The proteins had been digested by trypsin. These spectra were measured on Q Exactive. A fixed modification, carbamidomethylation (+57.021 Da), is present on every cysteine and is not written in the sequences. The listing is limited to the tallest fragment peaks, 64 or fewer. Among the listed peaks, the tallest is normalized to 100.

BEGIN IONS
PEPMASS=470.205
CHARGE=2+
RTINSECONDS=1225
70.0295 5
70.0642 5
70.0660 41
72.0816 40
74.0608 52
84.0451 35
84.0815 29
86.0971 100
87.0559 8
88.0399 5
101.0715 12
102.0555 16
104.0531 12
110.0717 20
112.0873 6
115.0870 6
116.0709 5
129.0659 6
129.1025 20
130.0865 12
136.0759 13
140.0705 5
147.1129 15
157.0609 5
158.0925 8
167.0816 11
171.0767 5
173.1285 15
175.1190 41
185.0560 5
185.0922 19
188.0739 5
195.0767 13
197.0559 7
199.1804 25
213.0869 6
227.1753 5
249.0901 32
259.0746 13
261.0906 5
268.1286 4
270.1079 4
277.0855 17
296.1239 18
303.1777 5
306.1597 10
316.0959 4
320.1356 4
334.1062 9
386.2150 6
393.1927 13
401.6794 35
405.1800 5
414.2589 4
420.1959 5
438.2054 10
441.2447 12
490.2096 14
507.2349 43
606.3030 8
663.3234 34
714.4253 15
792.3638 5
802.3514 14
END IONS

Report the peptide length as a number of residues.
Number of residues: 8.

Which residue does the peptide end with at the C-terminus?
It is arginine (R).

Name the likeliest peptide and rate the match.
M[Oxidation]EGVNSMR
Match probability: 99%

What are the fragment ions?
175.12 = y1; 306.16 = y2; 393.19 = y3; 507.23 = y4; 606.30 = y5; 663.32 = y6; 792.36 = y7; 277.09 = b2; 334.11 = b3; 158.09 = y1-NH3; 490.21 = y4-NH3; 213.09 = b2-CH4SO; 259.07 = b2-H2O; 270.11 = b3-CH4SO; 316.10 = b3-H2O; 249.09 = a2; 438.21 = parent-CH4SO²⁺; 72.08 = immonium V; 84.05 = immonium E-H2O; 87.06 = immonium N; 102.06 = immonium E; 104.05 = immonium M; 112.09 = immonium R-NH3